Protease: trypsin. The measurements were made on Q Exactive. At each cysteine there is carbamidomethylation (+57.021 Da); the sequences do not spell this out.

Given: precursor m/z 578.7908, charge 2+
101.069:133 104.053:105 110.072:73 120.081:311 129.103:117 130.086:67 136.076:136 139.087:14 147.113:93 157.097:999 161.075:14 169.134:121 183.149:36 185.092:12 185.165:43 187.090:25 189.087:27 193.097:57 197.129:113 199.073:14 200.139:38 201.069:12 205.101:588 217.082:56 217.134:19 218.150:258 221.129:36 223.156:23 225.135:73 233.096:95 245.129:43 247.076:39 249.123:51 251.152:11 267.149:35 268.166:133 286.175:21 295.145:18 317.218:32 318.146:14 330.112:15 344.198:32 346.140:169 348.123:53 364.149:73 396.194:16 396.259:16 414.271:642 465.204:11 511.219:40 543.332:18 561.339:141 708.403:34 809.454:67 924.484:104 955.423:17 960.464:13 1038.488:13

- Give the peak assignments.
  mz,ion
147.113,y1
218.150,y2
317.218,y3
414.271,y4
561.339,y5
708.403,y6
809.454,y7
924.484,y8
233.096,b2
348.123,b3
129.103,y1-H2O
130.086,y1-NH3
200.139,y2-H2O
396.259,y4-H2O
1038.488,y9-NH3
330.112,b3-H2O
205.101,a2
169.134,int(PV-CO)
189.087,int(DT-CO)
197.129,int(PV)
199.073,int(DT-H2O)
217.082,int(DT)
217.134,int(FP-CO)
221.129,int(TF-CO)
245.129,int(FP)
247.076,int(MD)
249.123,int(TF)
267.149,int(FF-CO)
268.166,int(PVA)
295.145,int(FF)
344.198,int(FPV)
346.140,int(DTF-H2O)
364.149,int(DTF)
396.194,int(TFF)
511.219,int(DTFF)
104.053,immonium M
120.081,immonium F

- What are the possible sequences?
  TMDTFFPVAK
ID confidence: 99%
Other candidates: nothing close

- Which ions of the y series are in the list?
  y1, y2, y3, y4, y5, y6, y7 and y8.

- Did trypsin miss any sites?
  No missed sites.

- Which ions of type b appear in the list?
  b2 and b3.

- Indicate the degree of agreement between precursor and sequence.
  The calculated value is m/z 578.7890, and the resulting error is +3.1 ppm.